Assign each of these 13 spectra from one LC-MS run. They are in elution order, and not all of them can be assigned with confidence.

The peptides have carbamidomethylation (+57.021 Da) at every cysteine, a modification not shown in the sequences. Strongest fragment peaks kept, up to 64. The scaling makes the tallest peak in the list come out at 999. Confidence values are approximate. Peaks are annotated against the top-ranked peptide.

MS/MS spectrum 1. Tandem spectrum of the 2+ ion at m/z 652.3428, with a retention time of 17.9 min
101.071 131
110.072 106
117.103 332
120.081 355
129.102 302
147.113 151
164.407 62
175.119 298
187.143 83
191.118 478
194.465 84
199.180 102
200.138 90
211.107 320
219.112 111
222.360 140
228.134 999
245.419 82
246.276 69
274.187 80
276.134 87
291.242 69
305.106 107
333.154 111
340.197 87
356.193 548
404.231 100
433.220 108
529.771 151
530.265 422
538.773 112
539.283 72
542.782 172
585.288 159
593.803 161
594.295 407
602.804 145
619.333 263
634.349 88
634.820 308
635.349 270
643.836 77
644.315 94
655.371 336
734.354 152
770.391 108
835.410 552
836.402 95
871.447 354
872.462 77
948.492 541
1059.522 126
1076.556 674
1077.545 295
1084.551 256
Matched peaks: 175.119 [y1 +R]; 619.333 [y5]; 734.354 [y6 +D]; 835.410 [y7 +T]; 948.492 [y8 +L]; 1076.556 [y9 +Q]; 538.773 [y9(2+)]; 602.804 [y10(2+) +Q]; 228.134 [b2 +VQ]; 356.193 [b3 +Q]; 1059.522 [y9-NH3]; 529.771 [y9-H2O(2+)]; 530.265 [y9-NH3(2+)]; 593.803 [y10-H2O(2+)]; 594.295 [y10-NH3(2+)]; 211.107 [b2-NH3]; 200.138 [a2]; 643.836 [precursor-NH3(2+)]; 101.071 [imm Q]
Proposed peptides: {"VQQLTDMANKR": 0.99}
Molecular formula: C53H94N18O18S; Monoisotopic mass: 1302.6714 Da; Backbone bonds with an ion: 7 of 10; From protein: Tumor suppressor candidate 3 (PSYICH_LOCUS1414, A0A9P0G5Q9); Position in protein: 33-43; Precursor neutral mass: 1302.671 Da; Order taken from the database: M7-K10

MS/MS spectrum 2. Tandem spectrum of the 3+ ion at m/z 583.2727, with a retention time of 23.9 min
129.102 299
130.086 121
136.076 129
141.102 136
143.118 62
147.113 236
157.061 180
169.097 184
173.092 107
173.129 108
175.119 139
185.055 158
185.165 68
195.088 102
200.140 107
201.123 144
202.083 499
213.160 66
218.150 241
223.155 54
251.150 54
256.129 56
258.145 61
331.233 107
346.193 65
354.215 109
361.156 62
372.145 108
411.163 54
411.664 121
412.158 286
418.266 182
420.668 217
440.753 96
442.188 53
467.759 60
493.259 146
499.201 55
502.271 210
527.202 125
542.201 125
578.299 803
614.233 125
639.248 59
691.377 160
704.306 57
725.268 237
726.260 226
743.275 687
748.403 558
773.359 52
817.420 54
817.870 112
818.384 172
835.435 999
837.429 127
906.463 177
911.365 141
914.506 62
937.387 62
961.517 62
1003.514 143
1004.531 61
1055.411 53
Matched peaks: no assignments
Proposed peptides: no confident match
Precursor neutral mass: 1746.796 Da
Some peaks fit a peptide that may have been co-isolated: SNMGHSEPASGLCSLAK (3+), giving 147.113 [y1]; 202.083 [b2]; 218.150 [y2]; 331.233 [y3]; 418.266 [y4]; 527.202 [b5]; 578.299 [y5]; 614.233 [b6]; 691.377 [y6]; 743.275 [b7]; 748.403 [y7]; 835.435 [y8]; 911.365 [b9]

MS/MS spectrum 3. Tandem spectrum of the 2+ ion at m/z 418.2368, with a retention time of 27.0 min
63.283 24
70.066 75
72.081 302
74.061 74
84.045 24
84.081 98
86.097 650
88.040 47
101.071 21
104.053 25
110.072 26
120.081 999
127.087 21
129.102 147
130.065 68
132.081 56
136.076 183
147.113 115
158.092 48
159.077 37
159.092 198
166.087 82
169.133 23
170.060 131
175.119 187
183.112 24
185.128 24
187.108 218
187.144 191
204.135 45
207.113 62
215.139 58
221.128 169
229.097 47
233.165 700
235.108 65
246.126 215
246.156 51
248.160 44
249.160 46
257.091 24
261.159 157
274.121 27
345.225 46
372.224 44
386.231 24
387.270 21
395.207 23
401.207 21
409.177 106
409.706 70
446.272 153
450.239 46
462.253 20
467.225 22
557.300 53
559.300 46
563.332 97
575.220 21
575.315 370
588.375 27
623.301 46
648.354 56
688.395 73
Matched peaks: 175.119 [y1 +R]; 345.225 [y3 +GI]; 446.272 [y4 +T]; 575.315 [y5 +E]; 688.395 [y6 +L]; 261.159 [b2 +FL]; 158.092 [y1-NH3]; 557.300 [y5-H2O]; 233.165 [a2]; 159.077 [TG internal]; 74.061 [imm T]; 84.045 [imm E-H2O]; 86.097 [imm L/I]; 120.081 [imm F]
Proposed peptides: {"FLETGIR": 0.90}
Molecular formula: C38H62N10O11; Monoisotopic mass: 834.4600 Da; Backbone bonds with an ion: 5 of 6; From protein: Dynamin-like GTPase OPA1, mitochondrial (PSYICH_LOCUS5779, A0A9P0GBF7); Position in protein: 759-765; Precursor neutral mass: 834.459 Da; Order taken from the database: G5-I6

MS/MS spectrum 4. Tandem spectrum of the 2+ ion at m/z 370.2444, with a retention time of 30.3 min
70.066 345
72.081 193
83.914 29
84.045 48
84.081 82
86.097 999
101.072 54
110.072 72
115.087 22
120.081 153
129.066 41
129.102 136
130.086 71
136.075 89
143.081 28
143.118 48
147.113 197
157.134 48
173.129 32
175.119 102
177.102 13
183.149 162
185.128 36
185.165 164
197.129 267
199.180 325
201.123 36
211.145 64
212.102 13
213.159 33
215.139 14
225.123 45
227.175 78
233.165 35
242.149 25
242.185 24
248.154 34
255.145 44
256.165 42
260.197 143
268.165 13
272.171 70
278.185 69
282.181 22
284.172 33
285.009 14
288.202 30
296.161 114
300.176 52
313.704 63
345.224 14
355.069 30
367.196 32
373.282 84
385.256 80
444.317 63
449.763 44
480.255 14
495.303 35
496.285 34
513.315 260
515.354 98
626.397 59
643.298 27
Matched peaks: 175.119 [y1 +R]; 345.224 [y3 +LG]; 278.185 [y5(2+) +PL]; 626.397 [y6 +A]; 313.704 [y6(2+)]; 185.128 [b2 +LA]; 282.181 [b3 +P]; 157.134 [a2]; 70.066 [imm P]; 86.097 [imm L/I]
Proposed peptides: {"LAPLLGR": 0.45, "IAPIIGR": 0.05, "another sequence or form": 0.50}
These differ only by I and L, which have the same mass.
Precursor neutral mass: 738.474 Da

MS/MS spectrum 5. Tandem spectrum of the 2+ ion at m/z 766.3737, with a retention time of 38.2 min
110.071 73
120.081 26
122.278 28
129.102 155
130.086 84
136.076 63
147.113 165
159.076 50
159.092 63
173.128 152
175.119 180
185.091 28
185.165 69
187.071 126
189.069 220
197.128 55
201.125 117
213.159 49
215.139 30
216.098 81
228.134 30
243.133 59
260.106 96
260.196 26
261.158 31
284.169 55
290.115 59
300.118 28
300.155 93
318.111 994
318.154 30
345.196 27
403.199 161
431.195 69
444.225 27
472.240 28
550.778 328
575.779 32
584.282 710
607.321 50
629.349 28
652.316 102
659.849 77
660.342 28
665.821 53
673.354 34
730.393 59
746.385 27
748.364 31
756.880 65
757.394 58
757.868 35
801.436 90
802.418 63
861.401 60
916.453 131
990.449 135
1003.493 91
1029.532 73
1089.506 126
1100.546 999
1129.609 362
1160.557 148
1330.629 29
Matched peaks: 147.113 [y1 +K]; 284.169 [y2 +H]; 673.354 [y5 +ELF]; 802.418 [y6 +E]; 916.453 [y7 +N]; 1029.532 [y8 +L]; 187.071 [b2 +DA]; 129.102 [y1-H2O]; 130.086 [y1-NH3]; 159.076 [a2]; 757.868 [precursor-NH3(2+)]; 110.071 [imm H]; 120.081 [imm F]
Proposed peptides: {"DASQTLNEELFHK": 0.85, "another sequence or form": 0.15}
Molecular formula: C66H102N18O24; Monoisotopic mass: 1530.7314 Da; Backbone bonds with an ion: 7 of 12; From protein: FERM domain-containing protein (PSYICH_LOCUS11397, A0A9P0GGX1); Position in protein: 191-203; Precursor neutral mass: 1530.733 Da; Order taken from the database: D1-A2, S3-T5, E9-F11

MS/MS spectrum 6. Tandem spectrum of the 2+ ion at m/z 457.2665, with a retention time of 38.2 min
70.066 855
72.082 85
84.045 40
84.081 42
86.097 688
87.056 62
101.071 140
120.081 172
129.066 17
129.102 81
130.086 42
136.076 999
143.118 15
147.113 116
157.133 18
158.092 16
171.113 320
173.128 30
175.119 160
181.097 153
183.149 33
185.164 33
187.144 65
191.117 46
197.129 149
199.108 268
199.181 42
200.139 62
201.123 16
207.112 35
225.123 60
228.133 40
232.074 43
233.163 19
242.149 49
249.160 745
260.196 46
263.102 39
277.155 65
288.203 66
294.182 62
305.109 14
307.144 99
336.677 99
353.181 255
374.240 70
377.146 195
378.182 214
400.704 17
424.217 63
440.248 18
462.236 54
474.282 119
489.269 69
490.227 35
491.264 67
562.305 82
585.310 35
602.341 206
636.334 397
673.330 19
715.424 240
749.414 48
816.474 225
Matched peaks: no assignments
Proposed peptides: unknown
Precursor neutral mass: 912.518 Da

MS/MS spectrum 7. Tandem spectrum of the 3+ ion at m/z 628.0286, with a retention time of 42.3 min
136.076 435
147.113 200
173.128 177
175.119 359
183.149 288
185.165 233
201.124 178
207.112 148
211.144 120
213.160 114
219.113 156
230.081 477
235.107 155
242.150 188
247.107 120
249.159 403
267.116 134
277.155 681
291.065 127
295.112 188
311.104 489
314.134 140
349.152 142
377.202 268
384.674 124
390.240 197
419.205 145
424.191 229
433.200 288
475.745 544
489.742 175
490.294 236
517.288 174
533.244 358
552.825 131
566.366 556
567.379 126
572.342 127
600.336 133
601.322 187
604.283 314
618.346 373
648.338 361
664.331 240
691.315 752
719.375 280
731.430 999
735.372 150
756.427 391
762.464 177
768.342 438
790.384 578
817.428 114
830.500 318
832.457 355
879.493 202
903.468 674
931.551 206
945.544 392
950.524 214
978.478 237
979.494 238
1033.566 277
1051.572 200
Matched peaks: no assignments
Proposed peptides: unidentified
Precursor neutral mass: 1881.064 Da
Some peaks fit a peptide that may have been co-isolated: FSPNHANPIIVSAGWDR (3+), giving 175.119 [y1]; 235.107 [b2]; 533.244 [y4]; 604.283 [y5]; 691.315 [y6]; 768.342 [b7]; 790.384 [y7]; 903.468 [y8]; 978.478 [b9]

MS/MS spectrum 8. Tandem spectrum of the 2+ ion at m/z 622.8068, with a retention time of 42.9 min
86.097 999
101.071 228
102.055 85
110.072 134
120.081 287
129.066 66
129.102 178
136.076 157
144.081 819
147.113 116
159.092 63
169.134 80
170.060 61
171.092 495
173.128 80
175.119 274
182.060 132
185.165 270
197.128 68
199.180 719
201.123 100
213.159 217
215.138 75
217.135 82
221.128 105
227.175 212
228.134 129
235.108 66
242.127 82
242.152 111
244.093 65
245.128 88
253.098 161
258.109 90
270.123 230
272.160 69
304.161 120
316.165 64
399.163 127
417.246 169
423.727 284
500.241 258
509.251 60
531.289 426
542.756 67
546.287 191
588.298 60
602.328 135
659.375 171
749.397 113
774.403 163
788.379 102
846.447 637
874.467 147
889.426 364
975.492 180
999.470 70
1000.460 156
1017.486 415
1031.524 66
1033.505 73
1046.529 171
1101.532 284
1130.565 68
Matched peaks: 147.113 [y1 +K]; 774.403 [y7]; 1017.486 [y9 +NE]; 509.251 [y9(2+)]; 1130.565 [y10 +I]; 228.134 [b2 +NI]; 129.102 [y1-H2O]; 999.470 [y9-H2O]; 1000.460 [y9-NH3]; 500.241 [y9-H2O(2+)]; 86.097 [imm L/I]; 102.055 [imm E]
Proposed peptides: {"NINENIDDLGK": 0.40, "another sequence or form": 0.60}
Precursor neutral mass: 1243.599 Da
Probable co-eluting peptide: LLQDDLEIER (2+), giving 175.119 [y1]; 227.175 [b2]; 304.161 [y2]; 417.246 [y3]; 546.287 [y4]; 659.375 [y5]; 889.426 [y7]

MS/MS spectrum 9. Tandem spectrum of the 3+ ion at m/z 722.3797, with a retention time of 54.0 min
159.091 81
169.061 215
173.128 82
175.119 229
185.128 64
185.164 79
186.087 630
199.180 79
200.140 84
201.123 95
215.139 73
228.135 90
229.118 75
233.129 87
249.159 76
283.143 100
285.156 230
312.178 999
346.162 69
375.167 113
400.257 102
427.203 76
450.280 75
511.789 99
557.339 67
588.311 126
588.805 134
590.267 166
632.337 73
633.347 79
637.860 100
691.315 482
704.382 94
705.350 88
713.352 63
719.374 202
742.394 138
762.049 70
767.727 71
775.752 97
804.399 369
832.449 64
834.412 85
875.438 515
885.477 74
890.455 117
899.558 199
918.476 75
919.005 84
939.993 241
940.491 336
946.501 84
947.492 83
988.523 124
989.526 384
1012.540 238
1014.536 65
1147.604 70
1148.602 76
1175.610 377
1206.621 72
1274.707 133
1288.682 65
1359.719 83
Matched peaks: no assignments
Proposed peptides: unidentified
Precursor neutral mass: 2164.117 Da

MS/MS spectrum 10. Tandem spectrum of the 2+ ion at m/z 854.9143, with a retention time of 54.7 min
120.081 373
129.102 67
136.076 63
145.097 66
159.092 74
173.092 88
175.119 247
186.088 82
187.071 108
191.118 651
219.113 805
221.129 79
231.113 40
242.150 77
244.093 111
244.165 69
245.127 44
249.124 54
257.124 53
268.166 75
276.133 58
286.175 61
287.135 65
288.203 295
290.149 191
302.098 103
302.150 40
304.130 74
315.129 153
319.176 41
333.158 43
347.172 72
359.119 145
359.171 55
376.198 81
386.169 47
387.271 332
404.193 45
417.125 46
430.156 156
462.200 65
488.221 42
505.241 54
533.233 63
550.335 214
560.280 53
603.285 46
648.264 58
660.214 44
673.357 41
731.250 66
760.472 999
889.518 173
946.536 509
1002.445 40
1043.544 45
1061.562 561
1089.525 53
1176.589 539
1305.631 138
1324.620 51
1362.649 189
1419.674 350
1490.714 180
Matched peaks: 175.119 [y1 +R]; 288.203 [y2 +I]; 387.271 [y3 +V]; 550.335 [y4 +Y]; 760.472 [y6 +PL]; 889.518 [y7 +E]; 946.536 [y8 +G]; 219.113 [b2 +AF]; 290.149 [b3 +A]; 347.172 [b4 +G]; 404.193 [b5 +G]; 533.233 [b6 +E]; 648.264 [b7 +D]; 1043.544 [y9-NH3]; 191.118 [a2]; 319.176 [a4]; 376.198 [a5]; 505.241 [a6]; 186.088 [AGG internal]; 187.071 [GE internal]; 244.093 [GGE internal]; 276.133 [FAG internal]; 302.098 [GED internal]; 315.129 [AGGE internal]; 333.158 [FAGG internal]; 359.119 [EDN internal]; 120.081 [imm F]; 136.076 [imm Y]
Proposed peptides: {"AFAGGEDNGEPLYVIR selected as M+1": 0.90}
Molecular formula: C76H114N20O25; Monoisotopic mass: 1706.8264 Da; Backbone bonds with an ion: 13 of 15; Precursor neutral mass: 1707.814 Da (M+1 peak); Order taken from the database: A1-F2, P11-L12

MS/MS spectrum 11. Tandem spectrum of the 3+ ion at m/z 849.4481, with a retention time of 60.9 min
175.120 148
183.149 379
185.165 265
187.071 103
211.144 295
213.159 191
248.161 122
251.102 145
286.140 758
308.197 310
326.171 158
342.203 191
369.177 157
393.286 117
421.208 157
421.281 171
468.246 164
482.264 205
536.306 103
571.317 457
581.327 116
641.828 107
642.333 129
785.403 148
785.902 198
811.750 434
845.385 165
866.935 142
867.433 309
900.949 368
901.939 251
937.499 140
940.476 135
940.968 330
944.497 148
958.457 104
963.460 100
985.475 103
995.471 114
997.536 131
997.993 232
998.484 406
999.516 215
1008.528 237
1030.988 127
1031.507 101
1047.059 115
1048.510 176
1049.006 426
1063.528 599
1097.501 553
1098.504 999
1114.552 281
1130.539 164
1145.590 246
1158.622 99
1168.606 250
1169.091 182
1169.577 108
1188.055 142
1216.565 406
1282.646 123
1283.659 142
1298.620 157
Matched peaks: 963.460 [y8]; 900.949 [y16(2+)]; 958.457 [y17(2+) +D]; 1063.528 [y19(2+) +PI]; 1168.606 [y21(2+) +PI]; 811.750 [y22(3+) +P]; 211.144 [b2 +LP]; 308.197 [b3 +P]; 421.281 [b4 +I]; 183.149 [a2]; 393.286 [a4]
Proposed peptides: {"LPPIPIDPSPLEDAKEESETIQK": 0.80, "another sequence or form": 0.20}
Precursor neutral mass: 2545.322 Da
Probable co-eluting peptide: IGDYTDFYSSIHHATNVGIMFR (3+), giving 175.120 [y1]; 286.140 [b3]; 1008.528 [y9]; 1145.590 [y10]; 1282.646 [y11]

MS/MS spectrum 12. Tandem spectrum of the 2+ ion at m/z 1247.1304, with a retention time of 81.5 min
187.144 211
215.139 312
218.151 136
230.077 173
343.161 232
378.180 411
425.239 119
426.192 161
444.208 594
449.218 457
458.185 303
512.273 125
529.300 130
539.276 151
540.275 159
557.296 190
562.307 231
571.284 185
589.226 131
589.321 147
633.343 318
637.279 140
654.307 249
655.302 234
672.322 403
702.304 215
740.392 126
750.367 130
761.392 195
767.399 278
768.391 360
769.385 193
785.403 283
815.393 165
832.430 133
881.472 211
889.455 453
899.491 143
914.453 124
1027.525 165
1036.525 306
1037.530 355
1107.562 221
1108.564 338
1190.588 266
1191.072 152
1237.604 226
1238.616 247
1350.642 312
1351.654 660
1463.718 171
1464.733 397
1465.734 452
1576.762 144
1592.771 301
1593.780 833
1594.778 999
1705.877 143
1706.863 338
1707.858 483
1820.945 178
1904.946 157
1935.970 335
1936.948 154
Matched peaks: no assignments
Proposed peptides: not identified
Precursor neutral mass: 2492.246 Da
Some peaks fit a peptide that may have been co-isolated: TLNDIDLIEINEAFGAQALACAK (2+), giving 215.139 [b2]; 218.151 [y2]; 378.180 [y3]; 444.208 [b4]; 449.218 [y4]; 557.296 [b5]; 633.343 [y6]; 672.322 [b6]; 761.392 [y7]; 785.403 [b7]; 832.430 [y8]; 889.455 [y9]; 1027.525 [b9]; 1036.525 [y10]; 1107.562 [y11]; 1350.642 [y13]; 1592.771 [y15]

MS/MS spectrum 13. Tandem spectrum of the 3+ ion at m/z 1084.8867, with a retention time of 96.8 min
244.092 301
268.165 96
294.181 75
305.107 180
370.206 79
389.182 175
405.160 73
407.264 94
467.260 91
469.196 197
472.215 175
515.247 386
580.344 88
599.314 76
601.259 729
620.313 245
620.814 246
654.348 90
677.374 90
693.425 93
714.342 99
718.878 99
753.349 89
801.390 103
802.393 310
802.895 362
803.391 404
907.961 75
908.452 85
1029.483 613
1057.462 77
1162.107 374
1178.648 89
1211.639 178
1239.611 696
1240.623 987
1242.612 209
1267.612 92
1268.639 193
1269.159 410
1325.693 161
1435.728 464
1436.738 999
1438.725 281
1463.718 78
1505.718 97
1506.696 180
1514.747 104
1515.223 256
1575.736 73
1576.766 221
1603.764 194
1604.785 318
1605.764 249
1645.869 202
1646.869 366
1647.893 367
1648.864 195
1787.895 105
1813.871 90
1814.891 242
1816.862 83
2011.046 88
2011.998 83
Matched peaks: no assignments
Proposed peptides: none found
Precursor neutral mass: 3251.638 Da

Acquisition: The specimen is from Psylliodes chrysocephalus. Sample details: material: whole body, adult females (pool of 4). Peptides were generated by digestion with trypsin. MS2 spectra: HCD, acquired on Q Exactive.